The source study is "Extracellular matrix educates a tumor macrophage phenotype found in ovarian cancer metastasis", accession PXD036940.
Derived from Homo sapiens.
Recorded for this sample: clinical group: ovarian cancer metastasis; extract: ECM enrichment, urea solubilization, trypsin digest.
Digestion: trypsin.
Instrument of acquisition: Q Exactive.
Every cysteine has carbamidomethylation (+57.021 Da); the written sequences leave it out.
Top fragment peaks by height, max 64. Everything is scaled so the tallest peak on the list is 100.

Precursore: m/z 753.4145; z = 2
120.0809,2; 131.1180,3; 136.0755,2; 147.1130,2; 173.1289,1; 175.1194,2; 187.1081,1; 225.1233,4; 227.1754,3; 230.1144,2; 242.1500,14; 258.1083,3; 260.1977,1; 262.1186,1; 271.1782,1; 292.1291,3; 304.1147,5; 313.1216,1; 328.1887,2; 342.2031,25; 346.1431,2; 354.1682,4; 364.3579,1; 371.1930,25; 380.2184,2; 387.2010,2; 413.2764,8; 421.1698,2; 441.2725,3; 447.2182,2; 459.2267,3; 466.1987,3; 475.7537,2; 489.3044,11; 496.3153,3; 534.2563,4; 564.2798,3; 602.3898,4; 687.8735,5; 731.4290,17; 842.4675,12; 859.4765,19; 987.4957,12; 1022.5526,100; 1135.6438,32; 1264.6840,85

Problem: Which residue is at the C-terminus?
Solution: K (lysine).

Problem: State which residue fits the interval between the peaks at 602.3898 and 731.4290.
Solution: They sit 129.0392 apart, and that matches glutamate (E) (residue mass 129.0426).

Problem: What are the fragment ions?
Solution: 147.11 -> y1 +K, 260.20 -> y2 +L, 489.30 -> y4 +TQ, 602.39 -> y5 +L, 731.43 -> y6 +E, 1022.55 -> y8 +YQ, 1135.64 -> y9 +I, 1264.68 -> y10 +E, 242.15 -> b2 +LQ, 371.19 -> b3 +E, 842.47 -> y7-NH3, 687.87 -> y11-H2O^2+, 225.12 -> b2-NH3, 354.17 -> b3-NH3, 230.11 -> int. TQ, 258.11 -> int. QE, 292.13 -> int. YQ, 421.17 -> int. YQE, 534.26 -> int. QEIY, 136.08 -> immonium Y

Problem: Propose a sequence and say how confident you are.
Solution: LQEIYQELTQLK (99%)

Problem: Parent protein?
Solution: C-type lectin domain family 4 member M (CLEC4M, Q9H2X3), residues 109 to 120; the same sequence is also encoded elsewhere (other genes: 1).

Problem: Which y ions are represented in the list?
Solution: y1, y2, y4, y5, y6, y8, y9 and y10.